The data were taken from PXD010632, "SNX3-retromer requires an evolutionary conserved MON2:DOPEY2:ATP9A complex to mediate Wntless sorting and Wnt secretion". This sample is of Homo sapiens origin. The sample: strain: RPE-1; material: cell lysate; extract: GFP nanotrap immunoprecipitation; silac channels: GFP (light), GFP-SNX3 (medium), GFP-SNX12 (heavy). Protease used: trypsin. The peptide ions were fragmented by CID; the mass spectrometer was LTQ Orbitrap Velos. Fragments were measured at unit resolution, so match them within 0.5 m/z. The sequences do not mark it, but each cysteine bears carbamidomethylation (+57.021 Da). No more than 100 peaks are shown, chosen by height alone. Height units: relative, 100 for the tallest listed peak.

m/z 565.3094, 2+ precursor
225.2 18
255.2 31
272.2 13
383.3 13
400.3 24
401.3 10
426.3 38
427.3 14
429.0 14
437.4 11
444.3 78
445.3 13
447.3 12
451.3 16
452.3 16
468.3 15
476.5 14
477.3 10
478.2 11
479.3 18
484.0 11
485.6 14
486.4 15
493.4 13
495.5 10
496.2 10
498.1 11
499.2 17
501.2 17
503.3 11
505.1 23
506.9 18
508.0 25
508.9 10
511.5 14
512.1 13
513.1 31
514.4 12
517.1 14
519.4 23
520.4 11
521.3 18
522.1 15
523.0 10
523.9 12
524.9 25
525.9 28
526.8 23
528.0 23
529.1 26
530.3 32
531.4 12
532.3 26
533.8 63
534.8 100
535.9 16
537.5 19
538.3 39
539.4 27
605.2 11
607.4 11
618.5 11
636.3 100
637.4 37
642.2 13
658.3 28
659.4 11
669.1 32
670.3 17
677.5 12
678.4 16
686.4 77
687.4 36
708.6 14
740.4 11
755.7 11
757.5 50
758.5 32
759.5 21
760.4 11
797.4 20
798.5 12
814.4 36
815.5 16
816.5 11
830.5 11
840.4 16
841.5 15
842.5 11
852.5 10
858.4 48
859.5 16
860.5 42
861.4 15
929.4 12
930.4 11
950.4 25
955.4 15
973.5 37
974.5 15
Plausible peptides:
* RLTWEATPR	99%
Elemental formula: C50H80N16O14
Bond coverage: 5 of 8
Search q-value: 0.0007
Residues whose order the peaks leave open: T3-E5, P8-R9
Ion assignments: [(272.2, "y2"), (444.3, "y4"), (860.5, "y7"), (973.5, "y8"), (686.4, "b5"), (757.5, "b6"), (858.4, "b7"), (740.4, "b6-17"), (840.4, "b7-18"), (445.3, "y4 M+1"), (687.4, "b5 M+1"), (859.5, "b7 M+1"), (861.4, "y7 M+1"), (974.5, "y8 M+1")]